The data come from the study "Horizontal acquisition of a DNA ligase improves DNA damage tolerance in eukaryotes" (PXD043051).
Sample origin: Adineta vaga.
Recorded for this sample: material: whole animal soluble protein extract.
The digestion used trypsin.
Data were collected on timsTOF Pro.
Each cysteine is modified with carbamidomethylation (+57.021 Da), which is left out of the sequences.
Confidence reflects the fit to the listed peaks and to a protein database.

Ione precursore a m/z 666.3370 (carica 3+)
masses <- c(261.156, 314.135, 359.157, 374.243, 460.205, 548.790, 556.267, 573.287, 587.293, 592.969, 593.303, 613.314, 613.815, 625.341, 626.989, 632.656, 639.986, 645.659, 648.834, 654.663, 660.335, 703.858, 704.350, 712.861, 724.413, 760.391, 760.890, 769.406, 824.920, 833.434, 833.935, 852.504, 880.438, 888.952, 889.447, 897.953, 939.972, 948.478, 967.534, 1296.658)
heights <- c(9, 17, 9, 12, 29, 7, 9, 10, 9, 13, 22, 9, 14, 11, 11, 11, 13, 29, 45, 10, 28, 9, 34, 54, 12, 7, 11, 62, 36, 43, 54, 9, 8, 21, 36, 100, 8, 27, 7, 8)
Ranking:
* TTEQLQAEEDKVNHLNK (near certain, 99%)
Mods: none; Matched intensity: 85%; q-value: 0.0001; Precursor neutral mass: 1995.989 Da; Residues the ladder does not order: N13-H14, N16-K17
What each peak is:
261.156  y2
374.243  y3
625.341  y5
724.413  y6
852.504  y7
967.534  y8
548.790  y9^2
613.314  y10^2
1296.658  y11
648.834  y11^2
712.861  y12^2
769.406  y13^2
833.434  y14^2
897.953  y15^2
948.478  y16^2
632.656  y16^3
460.205  b4
573.287  b5
703.858  y12-18^2
704.350  y12-17^2
760.391  y13-18^2
760.890  y13-17^2
824.920  y14-17^2
888.952  y15-18^2
889.447  y15-17^2
939.972  y16-17^2
314.135  b3-18
556.267  b5-17
660.335  parent-18^3
359.157  int. TEQ
833.935  y14^2 iso1